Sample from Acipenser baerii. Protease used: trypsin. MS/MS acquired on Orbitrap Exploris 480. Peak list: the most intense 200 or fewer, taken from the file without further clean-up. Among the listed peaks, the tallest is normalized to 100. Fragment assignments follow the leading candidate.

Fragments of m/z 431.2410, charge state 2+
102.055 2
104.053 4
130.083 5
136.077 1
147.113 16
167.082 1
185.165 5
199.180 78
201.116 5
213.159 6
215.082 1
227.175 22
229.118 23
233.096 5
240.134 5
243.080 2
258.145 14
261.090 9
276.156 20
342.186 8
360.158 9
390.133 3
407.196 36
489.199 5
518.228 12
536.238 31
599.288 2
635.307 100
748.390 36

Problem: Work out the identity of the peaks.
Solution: y(5) = 635.307; a(2) = 199.180; y(3) = 407.196; y(6) = 748.390; y(4) = 536.238; int(VE) = 229.118; b(2) = 227.175; y(2) = 276.156; y(1) = 147.113; y(2)-18 = 258.145; y(4)-18 = 518.228; int(EM) = 261.090; int(VEM) = 360.158; int(LV) = 213.159; int(LV-28) = 185.165; int(EM-28) = 233.096; int(VEME) = 489.199; M immonium = 104.053; int(EME) = 390.133; E immonium = 102.055; int(EM-18) = 243.080

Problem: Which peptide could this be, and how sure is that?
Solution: LLVEMEK (0.99)

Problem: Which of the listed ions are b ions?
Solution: b2.